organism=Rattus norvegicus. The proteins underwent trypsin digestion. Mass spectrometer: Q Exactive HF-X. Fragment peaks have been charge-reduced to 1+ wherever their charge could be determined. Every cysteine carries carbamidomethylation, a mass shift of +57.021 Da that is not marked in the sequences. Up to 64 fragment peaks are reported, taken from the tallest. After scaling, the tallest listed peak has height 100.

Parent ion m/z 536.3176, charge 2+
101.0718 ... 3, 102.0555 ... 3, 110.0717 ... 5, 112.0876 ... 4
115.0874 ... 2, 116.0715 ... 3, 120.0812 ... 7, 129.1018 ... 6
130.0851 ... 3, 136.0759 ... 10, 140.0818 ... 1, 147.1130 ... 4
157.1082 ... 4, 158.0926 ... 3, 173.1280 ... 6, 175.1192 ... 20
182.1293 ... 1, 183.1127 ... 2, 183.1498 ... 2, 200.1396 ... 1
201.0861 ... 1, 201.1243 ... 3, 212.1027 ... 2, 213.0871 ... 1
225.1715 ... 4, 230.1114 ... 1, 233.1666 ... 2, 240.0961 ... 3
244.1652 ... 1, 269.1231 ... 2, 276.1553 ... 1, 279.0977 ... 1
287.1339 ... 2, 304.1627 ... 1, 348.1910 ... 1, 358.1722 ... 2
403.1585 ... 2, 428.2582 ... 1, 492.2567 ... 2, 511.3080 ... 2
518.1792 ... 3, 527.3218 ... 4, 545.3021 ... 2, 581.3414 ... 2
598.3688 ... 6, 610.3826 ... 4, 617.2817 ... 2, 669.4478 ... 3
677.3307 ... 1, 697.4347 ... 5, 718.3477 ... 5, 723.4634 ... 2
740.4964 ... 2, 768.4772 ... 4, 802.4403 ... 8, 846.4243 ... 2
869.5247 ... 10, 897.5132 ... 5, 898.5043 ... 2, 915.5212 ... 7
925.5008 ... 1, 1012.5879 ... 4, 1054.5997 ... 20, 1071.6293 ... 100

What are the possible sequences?
1. RISAVAVAER 99%

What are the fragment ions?
1071.6293  prec
175.1192  y1
869.5247  a9
802.4403  y8
915.5212  y9
598.3688  b6
897.5132  b9
697.4347  b7
157.1082  y1-H2O
112.0876  imm. R-NH3
768.4772  b8
527.3218  b5
158.0926  y1-NH3
102.0555  imm. E
898.5043  y9-NH3
545.3021  y5
358.1722  y3-NH3
287.1339  y2-NH3
581.3414  b6-NH3
304.1627  y2
428.2582  b4

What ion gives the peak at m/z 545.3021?
That's y5 at m/z 545.3021, in other words the last 5 residues (AVAER), charge 1+.